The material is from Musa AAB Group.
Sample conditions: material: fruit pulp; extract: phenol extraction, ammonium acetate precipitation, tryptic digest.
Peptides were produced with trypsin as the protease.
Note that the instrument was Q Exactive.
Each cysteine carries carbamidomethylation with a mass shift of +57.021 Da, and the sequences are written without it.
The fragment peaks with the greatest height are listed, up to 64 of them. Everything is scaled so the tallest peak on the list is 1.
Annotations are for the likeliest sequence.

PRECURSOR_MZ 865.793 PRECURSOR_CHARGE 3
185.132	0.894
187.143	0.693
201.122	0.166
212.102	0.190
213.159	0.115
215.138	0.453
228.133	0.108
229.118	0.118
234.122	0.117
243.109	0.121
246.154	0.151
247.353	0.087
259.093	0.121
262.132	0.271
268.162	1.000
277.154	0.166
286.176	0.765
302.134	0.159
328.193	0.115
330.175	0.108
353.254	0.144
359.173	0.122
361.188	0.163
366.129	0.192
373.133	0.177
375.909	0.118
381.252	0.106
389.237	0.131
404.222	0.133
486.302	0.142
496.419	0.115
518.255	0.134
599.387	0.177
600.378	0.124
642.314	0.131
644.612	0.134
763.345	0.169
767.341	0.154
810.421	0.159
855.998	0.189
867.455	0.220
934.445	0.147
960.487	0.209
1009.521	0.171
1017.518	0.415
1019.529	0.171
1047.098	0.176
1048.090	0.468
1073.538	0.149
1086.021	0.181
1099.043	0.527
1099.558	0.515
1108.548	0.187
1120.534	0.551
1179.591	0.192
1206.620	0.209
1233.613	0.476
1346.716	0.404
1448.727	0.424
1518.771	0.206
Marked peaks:
b3-H2O 268.162
b2 185.132
b3 286.176
y9 1120.534
y19++ 1099.043
y10 1233.613
y18++ 1017.518
y11 1346.716
y13 1518.771
YSD internal 366.129
SDV internal 302.134
y14++ 810.421
y3 389.237
y5-H2O++ 330.175
b4-H2O 381.252
Match: IATLYSDVLTATILDAEQCKELK
Certainty: very likely, 90%
Calculated monoisotopic mass: 2594.3513 Da
Explained intensity: 41%
Bonds covered: 10 of 22
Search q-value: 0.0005
Residues the ladder does not order: I1-A2, S6-L9, A11-T12, D15-K20, E21-K23